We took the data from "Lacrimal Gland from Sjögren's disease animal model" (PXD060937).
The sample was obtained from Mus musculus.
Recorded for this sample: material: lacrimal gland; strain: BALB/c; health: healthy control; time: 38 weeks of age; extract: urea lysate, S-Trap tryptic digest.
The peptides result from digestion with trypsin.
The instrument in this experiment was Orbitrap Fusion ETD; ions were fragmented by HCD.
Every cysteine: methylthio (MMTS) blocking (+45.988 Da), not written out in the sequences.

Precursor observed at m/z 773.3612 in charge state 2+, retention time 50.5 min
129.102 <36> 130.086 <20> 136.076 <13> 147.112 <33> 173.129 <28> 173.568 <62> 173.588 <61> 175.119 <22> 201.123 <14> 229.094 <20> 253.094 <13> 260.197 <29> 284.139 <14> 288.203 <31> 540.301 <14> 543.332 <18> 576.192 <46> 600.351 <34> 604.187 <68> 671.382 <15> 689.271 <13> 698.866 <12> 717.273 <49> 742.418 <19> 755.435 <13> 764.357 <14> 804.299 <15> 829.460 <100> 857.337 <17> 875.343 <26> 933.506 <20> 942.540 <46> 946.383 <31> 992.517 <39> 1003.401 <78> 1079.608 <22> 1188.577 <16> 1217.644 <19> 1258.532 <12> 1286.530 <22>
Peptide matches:
1. CTTDHISAAGPWLK [0.99]
Modifications: only the fixed ones | Elemental formula: C67H104N18O20S2 | Theoretical neutral mass: 1544.7116 Da | Cleavages seen: 10 of 13
Labelled peaks: 129.102 y1-H2O, 130.086 y1-NH3, 147.112 y1, 173.129 internal-IS-CO, 201.123 internal-IS, 253.094 internal-DH, 260.197 y2, 284.139 internal-PW, 540.301 y10++, 543.332 y4, 576.192 a5, 600.351 y5, 604.187 b5, 671.382 y6, 689.271 a6, 698.866 y13++, 717.273 b6, 742.418 y7, 764.357 prec-H2O++, 804.299 b7, 829.460 y8, 857.337 b8-H2O, 875.343 b8, 942.540 y9, 946.383 b9, 1003.401 b10, 1079.608 y10, 1258.532 a12, 1286.530 b12